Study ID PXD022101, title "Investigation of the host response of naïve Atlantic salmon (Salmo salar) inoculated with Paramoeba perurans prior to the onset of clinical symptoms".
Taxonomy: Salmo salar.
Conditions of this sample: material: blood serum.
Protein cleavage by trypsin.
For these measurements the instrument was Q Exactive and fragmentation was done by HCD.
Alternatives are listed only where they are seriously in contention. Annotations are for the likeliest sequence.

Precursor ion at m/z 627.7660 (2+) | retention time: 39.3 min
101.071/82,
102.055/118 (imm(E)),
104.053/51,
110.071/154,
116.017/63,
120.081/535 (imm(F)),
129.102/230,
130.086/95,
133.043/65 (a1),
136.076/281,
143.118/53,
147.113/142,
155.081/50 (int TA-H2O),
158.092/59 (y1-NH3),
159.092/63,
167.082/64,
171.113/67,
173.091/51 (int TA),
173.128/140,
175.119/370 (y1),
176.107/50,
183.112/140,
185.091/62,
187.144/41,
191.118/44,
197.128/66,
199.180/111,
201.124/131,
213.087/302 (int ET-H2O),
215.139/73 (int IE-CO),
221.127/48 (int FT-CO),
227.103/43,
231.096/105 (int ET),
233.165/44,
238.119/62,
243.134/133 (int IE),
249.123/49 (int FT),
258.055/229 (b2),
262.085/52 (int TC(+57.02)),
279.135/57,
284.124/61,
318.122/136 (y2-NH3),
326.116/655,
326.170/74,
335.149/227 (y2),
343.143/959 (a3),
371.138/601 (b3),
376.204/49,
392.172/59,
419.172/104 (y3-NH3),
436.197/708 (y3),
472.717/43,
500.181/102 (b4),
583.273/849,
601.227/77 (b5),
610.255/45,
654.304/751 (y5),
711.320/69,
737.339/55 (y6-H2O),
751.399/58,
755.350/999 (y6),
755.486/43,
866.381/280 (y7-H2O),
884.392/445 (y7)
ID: C(+57.02)N(-17.03)IETAFTC(+57.02)R
Estimated probability: 75%
Competing matches: something else (confidence 25%)
Neutral mass: 1253.517 Da